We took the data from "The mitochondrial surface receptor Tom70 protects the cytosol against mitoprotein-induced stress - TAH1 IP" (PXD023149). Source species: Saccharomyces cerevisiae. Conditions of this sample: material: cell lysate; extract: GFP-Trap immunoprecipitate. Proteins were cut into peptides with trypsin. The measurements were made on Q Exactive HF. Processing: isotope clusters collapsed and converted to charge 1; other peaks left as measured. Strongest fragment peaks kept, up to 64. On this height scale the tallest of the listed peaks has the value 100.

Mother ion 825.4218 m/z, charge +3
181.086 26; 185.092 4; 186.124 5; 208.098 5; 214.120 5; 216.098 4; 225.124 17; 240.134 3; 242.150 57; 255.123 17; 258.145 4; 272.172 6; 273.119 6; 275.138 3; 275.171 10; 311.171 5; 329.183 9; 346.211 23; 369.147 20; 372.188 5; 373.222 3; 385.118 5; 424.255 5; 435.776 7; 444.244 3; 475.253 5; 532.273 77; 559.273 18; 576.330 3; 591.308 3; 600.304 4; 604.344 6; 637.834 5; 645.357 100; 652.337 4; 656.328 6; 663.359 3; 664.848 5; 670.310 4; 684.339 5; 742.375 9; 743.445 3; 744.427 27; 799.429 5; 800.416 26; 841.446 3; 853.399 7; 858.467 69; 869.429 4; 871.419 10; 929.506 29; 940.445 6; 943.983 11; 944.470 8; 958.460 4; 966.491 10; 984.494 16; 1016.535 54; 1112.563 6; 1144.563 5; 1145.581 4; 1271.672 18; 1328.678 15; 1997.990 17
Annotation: no ion series assigned
Assignment: no confident match
Measured neutral mass: 2473.244 Da